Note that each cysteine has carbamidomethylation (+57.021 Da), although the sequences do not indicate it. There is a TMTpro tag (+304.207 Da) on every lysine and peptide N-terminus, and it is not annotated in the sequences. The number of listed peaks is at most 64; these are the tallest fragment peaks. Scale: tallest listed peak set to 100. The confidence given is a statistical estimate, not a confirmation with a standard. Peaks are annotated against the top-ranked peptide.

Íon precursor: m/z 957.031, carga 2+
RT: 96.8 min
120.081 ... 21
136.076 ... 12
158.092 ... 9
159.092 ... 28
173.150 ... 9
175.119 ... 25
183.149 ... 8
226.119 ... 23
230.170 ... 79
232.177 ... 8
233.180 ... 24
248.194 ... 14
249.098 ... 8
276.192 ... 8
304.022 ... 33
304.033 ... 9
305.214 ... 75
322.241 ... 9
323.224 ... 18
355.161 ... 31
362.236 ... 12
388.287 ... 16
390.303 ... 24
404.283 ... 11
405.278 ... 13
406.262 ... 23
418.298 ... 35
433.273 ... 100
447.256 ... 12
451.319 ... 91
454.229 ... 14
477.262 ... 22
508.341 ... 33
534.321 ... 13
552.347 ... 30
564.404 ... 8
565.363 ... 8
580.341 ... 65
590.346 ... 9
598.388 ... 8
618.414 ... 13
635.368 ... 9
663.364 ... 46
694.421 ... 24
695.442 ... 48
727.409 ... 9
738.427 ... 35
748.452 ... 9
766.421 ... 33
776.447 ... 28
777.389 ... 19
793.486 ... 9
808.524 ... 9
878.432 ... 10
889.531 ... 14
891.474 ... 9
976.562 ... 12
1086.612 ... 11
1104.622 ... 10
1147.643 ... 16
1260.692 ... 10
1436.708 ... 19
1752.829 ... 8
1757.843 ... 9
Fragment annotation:
451.32	y1 +K
508.34	y2 +G
694.42	y3 +W
793.49	y4 +V
1147.64	y7 +PQE
433.27	b1 +Q
580.34	b2 +F
766.42	b3 +W
405.28	a1
552.35	a2
738.43	a3
355.16	PQE internal
454.23	PQEV internal
120.08	imm. F
159.09	imm. W
305.21	intact tag
Best hit: QFWPQEVWGK, 0.99
Formula: C80[13C]14H135N17[15N]4O21
Calculated monoisotopic mass: 1912.0492 Da
Bond coverage: 7 of 9
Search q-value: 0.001
Species: Rattus norvegicus
Neutral mass: 1912.047 Da

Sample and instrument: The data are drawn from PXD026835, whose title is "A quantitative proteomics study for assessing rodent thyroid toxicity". This one is from Rattus norvegicus. Sample conditions: strain: Wistar (RjHan:WI), male; material: liver; fraction: 1. The protease used was trypsin. The measurements used Q Exactive HF as the mass spectrometer and HCD for fragmentation.